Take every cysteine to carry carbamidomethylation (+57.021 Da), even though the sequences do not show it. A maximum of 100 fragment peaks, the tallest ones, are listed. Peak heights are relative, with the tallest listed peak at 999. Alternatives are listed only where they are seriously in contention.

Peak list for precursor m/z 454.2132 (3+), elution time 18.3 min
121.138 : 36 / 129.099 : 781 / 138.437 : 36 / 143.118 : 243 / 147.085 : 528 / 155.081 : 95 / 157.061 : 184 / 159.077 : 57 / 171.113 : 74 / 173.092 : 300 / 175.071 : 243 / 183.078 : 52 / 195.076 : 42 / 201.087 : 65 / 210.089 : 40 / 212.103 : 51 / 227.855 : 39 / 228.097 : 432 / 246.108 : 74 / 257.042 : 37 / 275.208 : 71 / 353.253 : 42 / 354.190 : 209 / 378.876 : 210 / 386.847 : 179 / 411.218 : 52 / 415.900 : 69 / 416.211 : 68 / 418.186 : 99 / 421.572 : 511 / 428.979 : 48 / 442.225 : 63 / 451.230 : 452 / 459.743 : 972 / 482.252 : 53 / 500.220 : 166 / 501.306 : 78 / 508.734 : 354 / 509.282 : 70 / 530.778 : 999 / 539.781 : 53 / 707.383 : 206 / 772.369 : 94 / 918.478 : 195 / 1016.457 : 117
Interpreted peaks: 157.06 [b2-H2O+], 175.07 [b2+], 228.10 [b3-H2O+], 246.11 [b3+], 275.21 [y2+], 411.22 [y7-H3PO4++], 442.23 [b5+], 459.74 [y8-H3PO4++], 500.22 [y8-NH3++], 501.31 [y4+], 508.73 [y8++], 509.28 [y9-H3PO4++], 707.38 [y6-H3PO4+], 918.48 [y8-H3PO4+], 1016.46 [y8+]
Proposed peptide: SSAVPNHS[+79.9663]PEKK (99%)
Modified residues: phosphorylation on S8 | Calculated mass: 1359.6184 Da | Error: -0.5 ppm | Backbone bonds with an ion: 6 of 11 | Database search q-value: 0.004 | Protein's organism: Homo sapiens | Precursor neutral mass: 1359.618 Da | Peptide ends: one end was not made by the enzyme | Residues the ladder does not order: N6-S8, P9-E10

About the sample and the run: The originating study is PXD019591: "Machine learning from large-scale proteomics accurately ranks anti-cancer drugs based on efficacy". The sample was sourced from Homo sapiens. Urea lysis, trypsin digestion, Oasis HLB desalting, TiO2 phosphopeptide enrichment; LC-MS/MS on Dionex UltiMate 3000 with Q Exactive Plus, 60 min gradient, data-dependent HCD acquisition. Sample details: material: cancer cell line. The proteins underwent trypsin digestion. MS used: Q Exactive Plus.